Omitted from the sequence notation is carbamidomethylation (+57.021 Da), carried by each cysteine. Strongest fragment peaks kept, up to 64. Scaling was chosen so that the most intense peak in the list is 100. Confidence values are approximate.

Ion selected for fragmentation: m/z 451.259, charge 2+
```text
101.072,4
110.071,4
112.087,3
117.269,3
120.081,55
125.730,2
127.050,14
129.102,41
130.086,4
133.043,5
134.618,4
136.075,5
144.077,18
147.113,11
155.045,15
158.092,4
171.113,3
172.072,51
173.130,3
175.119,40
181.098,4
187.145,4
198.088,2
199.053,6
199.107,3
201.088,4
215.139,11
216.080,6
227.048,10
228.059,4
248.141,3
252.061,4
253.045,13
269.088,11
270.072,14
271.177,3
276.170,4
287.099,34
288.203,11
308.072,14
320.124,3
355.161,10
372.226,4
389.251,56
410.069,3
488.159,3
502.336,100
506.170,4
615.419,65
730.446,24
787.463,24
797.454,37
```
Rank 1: GGGDLNLKK [80%]; or GGGDLLNKK [20%]
These differ by one swap of neighbours.
Fragment annotation under the best match:
```text
101.072,4 ?
110.071,4 ?
112.087,3 ?
117.269,3 ?
120.081,55 ?
125.730,2 ?
127.050,14 ?
129.102,41 y1-H2O+
130.086,4 y1-NH3+
133.043,5 ?
134.618,4 ?
136.075,5 ?
144.077,18 a3+
147.113,11 y1+
155.045,15 ?
158.092,4 ?
171.113,3 ?
172.072,51 b3+
173.130,3 ?
175.119,40 ?
181.098,4 ?
187.145,4 ?
198.088,2 ?
199.053,6 ?
199.107,3 ?
201.088,4 ?
215.139,11 ?
216.080,6 ?
227.048,10 ?
228.059,4 ?
248.141,3 ?
252.061,4 ?
253.045,13 ?
269.088,11 b4-H2O+
270.072,14 ?
271.177,3 ?
276.170,4 ?
287.099,34 b4+
288.203,11 ?
308.072,14 ?
320.124,3 ?
355.161,10 ?
372.226,4 ?
389.251,56 ?
410.069,3 ?
488.159,3 ?
502.336,100 y4+
506.170,4 ?
615.419,65 y5+
730.446,24 y6+
787.463,24 y7+
797.454,37 ?
```

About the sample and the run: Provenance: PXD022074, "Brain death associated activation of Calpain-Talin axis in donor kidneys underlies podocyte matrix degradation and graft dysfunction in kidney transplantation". The material is from Homo sapiens. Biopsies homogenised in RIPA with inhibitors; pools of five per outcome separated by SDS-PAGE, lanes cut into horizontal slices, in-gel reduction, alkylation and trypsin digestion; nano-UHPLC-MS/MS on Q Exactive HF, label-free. The sample: run type: fraction series; material: kidney cortex biopsy, pooled; fraction: gel slice 23. The digesting enzyme was trypsin. MS/MS acquired on Q Exactive HF.